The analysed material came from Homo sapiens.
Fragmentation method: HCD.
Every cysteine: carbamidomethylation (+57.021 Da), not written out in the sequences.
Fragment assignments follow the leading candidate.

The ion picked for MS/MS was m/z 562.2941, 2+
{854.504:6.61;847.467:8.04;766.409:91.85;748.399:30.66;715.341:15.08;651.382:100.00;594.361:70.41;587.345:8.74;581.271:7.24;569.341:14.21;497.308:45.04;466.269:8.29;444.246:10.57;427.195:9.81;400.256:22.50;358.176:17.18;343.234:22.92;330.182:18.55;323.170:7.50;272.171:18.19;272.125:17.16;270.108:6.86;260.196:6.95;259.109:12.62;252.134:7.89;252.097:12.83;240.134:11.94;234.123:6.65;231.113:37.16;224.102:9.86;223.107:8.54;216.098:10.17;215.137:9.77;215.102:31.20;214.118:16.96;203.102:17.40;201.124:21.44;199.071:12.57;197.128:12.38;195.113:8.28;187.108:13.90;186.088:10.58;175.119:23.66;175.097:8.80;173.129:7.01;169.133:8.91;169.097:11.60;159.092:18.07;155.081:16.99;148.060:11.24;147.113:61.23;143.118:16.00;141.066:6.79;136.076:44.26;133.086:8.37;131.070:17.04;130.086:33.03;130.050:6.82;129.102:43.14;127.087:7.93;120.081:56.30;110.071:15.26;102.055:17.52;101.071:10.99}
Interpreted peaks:
m/z 101.071: immonium Q
m/z 120.081: immonium F
m/z 127.087: GP-CO internal
m/z 129.102: y1-H2O
m/z 130.086: y1-NH3
m/z 147.113: y1
m/z 155.081: GP internal
m/z 169.133: PV-CO internal
m/z 187.108: VD-CO internal
m/z 195.113: PP internal
m/z 197.128: PV internal
m/z 215.102: VD internal
m/z 231.113: a2
m/z 252.134: GPP internal
m/z 259.109: b2
m/z 270.108: DGP internal
m/z 272.125: VDG internal
m/z 330.182: a3
m/z 343.234: y3
m/z 358.176: b3
m/z 400.256: y4
m/z 497.308: y5
m/z 594.361: y6
m/z 651.382: y7
m/z 748.399: y8-H2O
m/z 766.409: y8
m/z 847.467: y9-H2O
Peptide candidates: {"[-17.0265]-QFVDGPPGPVK": 0.99}
Modified residues: cyclisation to pyroglutamate on the N-terminus
Theoretical neutral mass: 1122.5710 Da
Mass error: +2.4 ppm
Share of listed intensity explained: 63%
Bonds covered: 8 of 10
From protein: Rac GTPase-activating protein 1 (RACGAP1, Q9H0H5)
Order taken from the database: Q1-F2, P9-V10